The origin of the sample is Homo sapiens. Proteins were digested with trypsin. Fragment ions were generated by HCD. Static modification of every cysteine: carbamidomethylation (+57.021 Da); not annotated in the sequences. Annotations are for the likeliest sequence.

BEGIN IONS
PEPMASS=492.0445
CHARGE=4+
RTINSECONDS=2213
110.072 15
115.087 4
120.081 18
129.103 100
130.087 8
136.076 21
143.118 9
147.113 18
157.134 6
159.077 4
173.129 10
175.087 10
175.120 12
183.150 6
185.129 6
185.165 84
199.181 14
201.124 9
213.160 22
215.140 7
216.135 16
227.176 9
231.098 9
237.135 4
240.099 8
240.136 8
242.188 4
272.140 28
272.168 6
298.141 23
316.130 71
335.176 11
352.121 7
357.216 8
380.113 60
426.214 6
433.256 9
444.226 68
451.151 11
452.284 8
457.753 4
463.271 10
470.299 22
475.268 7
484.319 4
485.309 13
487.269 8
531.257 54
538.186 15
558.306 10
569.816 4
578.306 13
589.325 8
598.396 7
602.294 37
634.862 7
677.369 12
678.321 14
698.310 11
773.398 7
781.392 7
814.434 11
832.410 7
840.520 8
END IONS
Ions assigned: 147.113 is y1+ +K; 335.176 is y3+ +GM; 463.271 is y4+ +K; 677.369 is y6+ +VD; 814.434 is y7+ +H; 634.862 is y11++; 213.160 is b2+ +VI; 470.299 is b4+ +KE; 129.103 is y1-H2O+; 130.087 is y1-NH3+; 452.284 is b4-H2O+; 185.165 is a2+; 357.216 is internal KEV; 485.309 is internal KEVK; 110.072 is imm. H
Plausible peptides:
#1 VIKEVKILEVHVDKGMK, firm, 99%
Modifications: none
Theoretical neutral mass: 1964.1493 Da
Precursor mass error: -0.2 ppm
Matched intensity: 33%
Protein's organism: Homo sapiens
Precursor neutral mass: 1964.149 Da
Stretches of unproven order: V1-I2, K3-E4, V5-K6, I7-V10, V12-D13, G15-M16